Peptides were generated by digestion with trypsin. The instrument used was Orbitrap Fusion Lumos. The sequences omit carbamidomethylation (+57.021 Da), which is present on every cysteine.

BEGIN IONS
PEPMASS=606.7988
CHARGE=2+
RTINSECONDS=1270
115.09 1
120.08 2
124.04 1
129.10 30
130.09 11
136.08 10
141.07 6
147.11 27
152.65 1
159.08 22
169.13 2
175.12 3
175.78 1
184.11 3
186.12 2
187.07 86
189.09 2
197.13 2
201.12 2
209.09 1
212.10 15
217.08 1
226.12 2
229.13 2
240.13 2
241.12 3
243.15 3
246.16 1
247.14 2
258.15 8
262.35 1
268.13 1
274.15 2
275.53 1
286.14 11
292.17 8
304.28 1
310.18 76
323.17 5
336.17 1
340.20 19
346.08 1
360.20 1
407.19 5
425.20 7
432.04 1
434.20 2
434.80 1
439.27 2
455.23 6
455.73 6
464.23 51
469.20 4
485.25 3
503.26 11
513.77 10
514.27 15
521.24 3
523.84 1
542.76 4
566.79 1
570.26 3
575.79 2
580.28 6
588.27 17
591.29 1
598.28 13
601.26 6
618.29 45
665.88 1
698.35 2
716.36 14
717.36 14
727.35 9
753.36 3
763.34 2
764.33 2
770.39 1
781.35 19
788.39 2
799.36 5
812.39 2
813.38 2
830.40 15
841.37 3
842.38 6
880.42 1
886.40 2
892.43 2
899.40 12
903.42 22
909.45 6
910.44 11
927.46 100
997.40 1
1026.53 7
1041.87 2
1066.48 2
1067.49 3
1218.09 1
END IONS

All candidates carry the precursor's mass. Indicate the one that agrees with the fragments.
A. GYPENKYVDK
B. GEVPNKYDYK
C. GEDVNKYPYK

Candidate B. The b and y ions that match come to 2 for A, 15 for B and 7 for C.

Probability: 0.99
Labelled peaks: 129.10 y1-H2O; 130.09 y1-NH3; 136.08 immonium Y; 147.11 y1; 159.08 a2; 169.13 int. VP-CO; 184.11 int. PN-CO; 187.07 b2; 197.13 int. VP; 212.10 int. PN; 243.15 int. NK; 258.15 a3; 268.13 b3-H2O; 286.14 b3; 292.17 y2-H2O; 310.18 y2; 340.20 int. PNK; 407.19 y3-H2O; 425.20 y3; 439.27 int. VPNK; 455.23 y7-H2O 2+; 455.73 y7-H2O 2+ 13C; 464.23 y7 2+; 503.26 int. PNKY; 513.77 y8 2+; 521.24 int. NKYD; 570.26 y4-H2O; 588.27 y4; 598.28 prec-NH3 2+; 618.29 int. PNKYD; 698.35 y5-H2O; 716.36 y5; 770.39 b7-H2O; 781.35 int. PNKYDY; 788.39 b7; 812.39 y6-H2O; 813.38 y6-NH3; 830.40 y6; 886.40 b8-NH3; 903.42 b8; 909.45 y7-H2O; 927.46 y7; 1026.53 y8; 1066.48 b9; 1067.49 b9 13C